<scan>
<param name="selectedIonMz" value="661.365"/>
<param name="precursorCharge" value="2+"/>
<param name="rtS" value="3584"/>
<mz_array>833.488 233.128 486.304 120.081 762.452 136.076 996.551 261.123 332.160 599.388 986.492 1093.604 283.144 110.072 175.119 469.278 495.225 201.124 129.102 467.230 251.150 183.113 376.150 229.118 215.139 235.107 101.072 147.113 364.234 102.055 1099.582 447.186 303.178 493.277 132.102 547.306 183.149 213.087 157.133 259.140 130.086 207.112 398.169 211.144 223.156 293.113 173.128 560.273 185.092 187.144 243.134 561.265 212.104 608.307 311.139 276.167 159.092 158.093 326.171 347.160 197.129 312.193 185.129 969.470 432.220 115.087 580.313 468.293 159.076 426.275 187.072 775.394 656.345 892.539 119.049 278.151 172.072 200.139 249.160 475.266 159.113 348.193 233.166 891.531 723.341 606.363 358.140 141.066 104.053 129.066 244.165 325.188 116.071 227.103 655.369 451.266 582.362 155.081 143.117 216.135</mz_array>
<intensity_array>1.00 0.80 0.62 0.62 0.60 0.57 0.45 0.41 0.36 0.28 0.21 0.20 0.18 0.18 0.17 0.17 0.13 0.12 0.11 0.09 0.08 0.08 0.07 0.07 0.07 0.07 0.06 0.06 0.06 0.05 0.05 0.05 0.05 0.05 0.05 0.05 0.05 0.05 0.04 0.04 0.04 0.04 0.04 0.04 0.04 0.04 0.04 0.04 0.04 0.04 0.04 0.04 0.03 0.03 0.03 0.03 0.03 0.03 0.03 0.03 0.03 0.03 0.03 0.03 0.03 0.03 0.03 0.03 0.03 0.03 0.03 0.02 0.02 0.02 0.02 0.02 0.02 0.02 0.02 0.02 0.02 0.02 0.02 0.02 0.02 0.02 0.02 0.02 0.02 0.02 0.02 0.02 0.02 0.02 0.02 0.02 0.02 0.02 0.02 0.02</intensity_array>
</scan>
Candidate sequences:
1. LDPYAYIPLTR 0.99
Modified residues: none
Monoisotopic mass: 1320.7078 Da
Share of listed intensity explained: 69%
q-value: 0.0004
Residues whose order the peaks leave open: L1-D2, P8-L9
Ions assigned: 833.488 is y7 | 233.128 is int. PY-CO | 486.304 is y4 | 762.452 is y6 | 136.076 is imm. Y | 996.551 is y8 | 261.123 is int. PY | 332.160 is int. PYA | 599.388 is y5 | 1093.604 is y9 | 175.119 is y1 | 469.278 is y4-NH3 | 495.225 is int. PYAY | 201.124 is a2 | 376.150 is int. DPY | 229.118 is b2 | 215.139 is int. LT | 235.107 is int. YA | 447.186 is int. DPYA | 547.306 is y9++ | 183.149 is int. IP-CO | 213.087 is int. DP | 259.140 is y2-NH3 | 207.112 is int. YA-CO | 398.169 is int. YAY | 211.144 is int. IP | 560.273 is b5 | 185.092 is int. DP-CO | 187.144 is int. LT-CO | 608.307 is int. PYAYI | 276.167 is y2 | 158.093 is y1-NH3 | 326.171 is b3 | 197.129 is int. LT-H2O | 312.193 is int. PLT | 468.293 is y4-H2O | 348.193 is int. AYI | 723.341 is b6 | 582.362 is y5-NH3

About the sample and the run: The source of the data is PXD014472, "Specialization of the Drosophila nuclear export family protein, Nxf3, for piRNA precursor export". The specimen is from Drosophila melanogaster. The digestion used trypsin. Instrument used: Q Exactive HF. Fragmentation used: HCD.